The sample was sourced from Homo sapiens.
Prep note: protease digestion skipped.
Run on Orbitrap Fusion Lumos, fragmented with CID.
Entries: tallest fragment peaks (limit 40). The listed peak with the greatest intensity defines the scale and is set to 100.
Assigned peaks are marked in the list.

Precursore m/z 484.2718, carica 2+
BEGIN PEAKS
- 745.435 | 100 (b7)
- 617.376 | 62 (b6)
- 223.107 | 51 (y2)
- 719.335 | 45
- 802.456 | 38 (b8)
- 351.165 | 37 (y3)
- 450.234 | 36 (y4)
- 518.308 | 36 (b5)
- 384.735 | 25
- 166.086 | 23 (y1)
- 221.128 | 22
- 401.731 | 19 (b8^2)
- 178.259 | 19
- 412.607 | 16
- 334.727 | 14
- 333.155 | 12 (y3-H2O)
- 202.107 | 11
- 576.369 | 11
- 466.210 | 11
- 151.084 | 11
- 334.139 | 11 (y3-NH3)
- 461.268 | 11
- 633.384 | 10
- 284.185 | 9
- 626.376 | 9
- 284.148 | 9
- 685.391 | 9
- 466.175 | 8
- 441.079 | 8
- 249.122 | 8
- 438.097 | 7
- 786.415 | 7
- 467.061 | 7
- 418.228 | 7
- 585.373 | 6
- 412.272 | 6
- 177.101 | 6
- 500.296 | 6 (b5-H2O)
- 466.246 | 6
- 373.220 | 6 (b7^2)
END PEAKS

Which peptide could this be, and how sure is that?
#1 HPLGIVQGF | confident, 99%

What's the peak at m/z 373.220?
m/z 373.220 represents b7^2, namely the first 7 residues (HPLGIVQ), charge 2+.

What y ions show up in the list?
y1, y2, y3 and y4.